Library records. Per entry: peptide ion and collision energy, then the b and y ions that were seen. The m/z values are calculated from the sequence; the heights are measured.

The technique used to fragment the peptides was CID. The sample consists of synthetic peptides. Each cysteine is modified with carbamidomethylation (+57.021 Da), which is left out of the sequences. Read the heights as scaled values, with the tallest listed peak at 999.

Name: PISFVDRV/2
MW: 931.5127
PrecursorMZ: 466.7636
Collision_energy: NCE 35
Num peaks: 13
211.144 220 b2
274.187 50 y2
298.176 80 b3
389.214 50 y3
408.224 200 b7 2+
445.245 30 b4
488.283 100 y4
544.313 20 b5
635.351 110 y5
659.340 30 b6
722.383 999 y6
815.441 10 b7
835.467 50 y7

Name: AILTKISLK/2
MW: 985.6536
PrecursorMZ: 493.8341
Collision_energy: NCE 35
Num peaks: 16
147.113 30 y1
185.128 110 b2
230.660 10 y4 2+
260.197 20 y2
298.213 30 b3
347.229 50 y3
399.260 40 b4
401.773 649 y7 2+
458.315 90 y8 2+
460.313 80 y4
588.408 90 y5
640.439 999 b6
689.456 390 y6
727.471 20 b7
802.540 390 y7
840.555 50 b8

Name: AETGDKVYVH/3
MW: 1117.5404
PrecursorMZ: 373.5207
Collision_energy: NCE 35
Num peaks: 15
156.077 30 y1
201.087 160 b2
255.145 10 y2
259.142 40 y4 2+
302.135 30 b3
323.190 30 y5 2+
351.177 20 b7 2+
359.156 20 b4
409.214 70 y7 2+
418.208 50 y3
459.738 999 y8 2+
474.183 40 b5
482.243 10 b9 2+
517.277 20 y4
524.259 60 y9 2+

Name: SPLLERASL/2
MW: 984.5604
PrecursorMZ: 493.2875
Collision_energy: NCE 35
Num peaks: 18
185.092 110 b2
219.134 100 y2
290.171 20 y3
298.176 370 b3
348.706 30 b6 2+
384.224 100 b7 2+
401.245 260 y7 2+
411.260 300 b4
427.740 450 b8 2+
446.272 190 y4
449.771 460 y8 2+
540.303 80 b5
575.315 999 y5
688.399 759 y6
696.404 90 b6
767.441 220 b7
801.483 380 y7
854.473 150 b8

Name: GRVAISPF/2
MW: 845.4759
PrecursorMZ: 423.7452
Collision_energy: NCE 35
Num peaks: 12
166.086 10 y1
214.130 10 b2
263.139 919 y2
292.679 170 b6 2+
341.206 260 b7 2+
350.171 729 y3
384.235 40 b4
395.235 20 y7 2+
463.255 20 y4
497.319 859 b5
584.352 999 b6
633.361 30 y6